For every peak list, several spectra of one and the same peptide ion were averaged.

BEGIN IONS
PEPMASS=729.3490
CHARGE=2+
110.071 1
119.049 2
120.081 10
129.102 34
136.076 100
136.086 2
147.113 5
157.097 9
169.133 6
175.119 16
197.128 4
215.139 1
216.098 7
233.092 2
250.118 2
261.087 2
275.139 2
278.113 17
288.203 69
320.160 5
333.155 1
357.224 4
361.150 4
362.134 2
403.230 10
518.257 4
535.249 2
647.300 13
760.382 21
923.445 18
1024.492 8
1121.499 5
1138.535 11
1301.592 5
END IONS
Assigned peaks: 175.119 y1, 288.203 y2, 403.230 y3, 518.257 y4, 647.300 y5, 760.382 y6, 923.445 y7, 1024.492 y8, 1138.535 y9, 1301.592 y10, 157.097 b2, 320.160 b3, 535.249 b5, 1121.499 y9-NH3, 129.102 a2, 216.098 NT internal, 250.118 YN-CO internal, 278.113 YN internal, 136.076 Imm-Y
What it could be:
* GVYNTYIEDN(+0.98)LR (0.99)
Modified residues: deamidation on N10
Molecular formula: C64H96N16O23
Share of listed intensity explained: 88%
Bonds covered: 10 of 11

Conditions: Organism: Escherichia coli. The technique used to fragment the peptides was HCD.